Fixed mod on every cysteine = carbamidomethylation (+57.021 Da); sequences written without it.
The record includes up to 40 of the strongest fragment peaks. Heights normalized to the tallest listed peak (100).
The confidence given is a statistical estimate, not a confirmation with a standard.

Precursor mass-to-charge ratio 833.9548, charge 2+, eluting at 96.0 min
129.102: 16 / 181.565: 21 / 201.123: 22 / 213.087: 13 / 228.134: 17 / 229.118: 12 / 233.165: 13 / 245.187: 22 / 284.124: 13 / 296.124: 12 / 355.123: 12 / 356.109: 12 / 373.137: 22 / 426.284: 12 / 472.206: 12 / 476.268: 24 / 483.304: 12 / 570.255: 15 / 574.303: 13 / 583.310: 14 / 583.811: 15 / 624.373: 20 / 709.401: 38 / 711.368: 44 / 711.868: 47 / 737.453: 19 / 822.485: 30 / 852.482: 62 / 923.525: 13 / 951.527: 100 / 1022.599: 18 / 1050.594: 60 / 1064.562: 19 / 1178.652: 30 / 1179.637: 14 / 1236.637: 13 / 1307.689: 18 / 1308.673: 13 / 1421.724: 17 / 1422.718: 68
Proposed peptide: IRGVGPELEVQEDLL
ID confidence: confident, 99%
Could also be: none close
PTMs: none | Molecular formula: C73H123N19O25 | Monoisotopic mass: 1665.8938 Da | Precursor error: +0.8 ppm | Intensity explained: 61% | Bond coverage: 9 of 14 | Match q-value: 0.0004 | From protein: EPM2A-interacting protein 1 (EPM2AIP1, Q7L775) | Order not fixed by the main ion series: I1-V4, P6-E7
Interpreted peaks: 951.527 -> b9; 1422.718 -> b13; 1050.594 -> b10; 711.868 -> b13(2+); 709.401 -> b7; 1178.652 -> b11; 822.485 -> b8; 476.268 -> b9(2+); 245.187 -> y2; 373.137 -> internal-QED; 201.123 -> internal-EV-CO; 1307.689 -> b12; 1022.599 -> a10; 228.134 -> internal-VQ; 284.124 -> internal-GPE; 229.118 -> internal-EV; 483.304 -> b5; 426.284 -> b4; 472.206 -> internal-VQED; 355.123 -> internal-QED-H2O
Probable co-eluting peptide: KPADVILDPDTANAIL (2+), giving 624.373 -> b6; 737.453 -> b7; 852.482 -> b8; 1064.562 -> b10; 1421.724 -> b14

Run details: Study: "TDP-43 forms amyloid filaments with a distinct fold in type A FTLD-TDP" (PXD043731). This one is from Homo sapiens. Proteins were digested with chymotrypsin. Which instrument and fragmentation? Orbitrap Eclipse and HCD.